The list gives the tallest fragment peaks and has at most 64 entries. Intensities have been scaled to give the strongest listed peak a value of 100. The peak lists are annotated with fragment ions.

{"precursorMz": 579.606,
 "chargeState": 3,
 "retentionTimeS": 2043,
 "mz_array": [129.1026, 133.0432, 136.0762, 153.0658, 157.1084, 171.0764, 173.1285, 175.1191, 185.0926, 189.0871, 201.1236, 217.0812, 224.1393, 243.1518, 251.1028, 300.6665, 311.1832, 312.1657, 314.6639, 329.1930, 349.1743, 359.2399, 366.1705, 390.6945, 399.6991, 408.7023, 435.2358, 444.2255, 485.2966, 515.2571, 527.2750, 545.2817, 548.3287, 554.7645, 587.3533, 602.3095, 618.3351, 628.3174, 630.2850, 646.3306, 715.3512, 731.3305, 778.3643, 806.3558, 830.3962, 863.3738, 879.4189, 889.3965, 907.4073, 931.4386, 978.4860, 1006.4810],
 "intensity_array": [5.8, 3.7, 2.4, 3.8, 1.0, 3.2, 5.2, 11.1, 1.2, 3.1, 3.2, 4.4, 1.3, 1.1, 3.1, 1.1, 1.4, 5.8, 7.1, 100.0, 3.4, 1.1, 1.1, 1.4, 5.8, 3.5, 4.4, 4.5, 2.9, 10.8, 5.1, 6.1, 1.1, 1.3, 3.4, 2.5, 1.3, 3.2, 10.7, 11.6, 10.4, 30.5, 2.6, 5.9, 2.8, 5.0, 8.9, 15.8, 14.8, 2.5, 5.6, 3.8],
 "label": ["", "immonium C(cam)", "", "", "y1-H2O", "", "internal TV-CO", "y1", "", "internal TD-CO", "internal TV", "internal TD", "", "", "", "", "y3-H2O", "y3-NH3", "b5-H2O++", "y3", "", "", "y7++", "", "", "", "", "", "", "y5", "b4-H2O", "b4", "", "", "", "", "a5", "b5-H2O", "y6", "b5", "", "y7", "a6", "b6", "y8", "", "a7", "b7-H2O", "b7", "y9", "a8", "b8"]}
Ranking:
#1 RWTTTC[Carbamidomethyl]TVTDADPGR - 99%
Formula: C71H113N23O26S
Monoisotopic mass: 1735.7948 Da
Intensity explained: 80%
Bonds covered: 9 of 14
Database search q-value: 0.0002
Precursor neutral mass: 1735.796 Da
Residues whose order the peaks leave open: R1-T4, A11-D12, P13-G14

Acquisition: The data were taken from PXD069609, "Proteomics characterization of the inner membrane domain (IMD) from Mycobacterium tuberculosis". The material is from Mycobacterium tuberculosis TBR27. Sample details: material: inner membrane domain fraction; medium: Middlebrook 7H9 with OADC. Enzyme: trypsin. Instrument for these spectra: Q Exactive.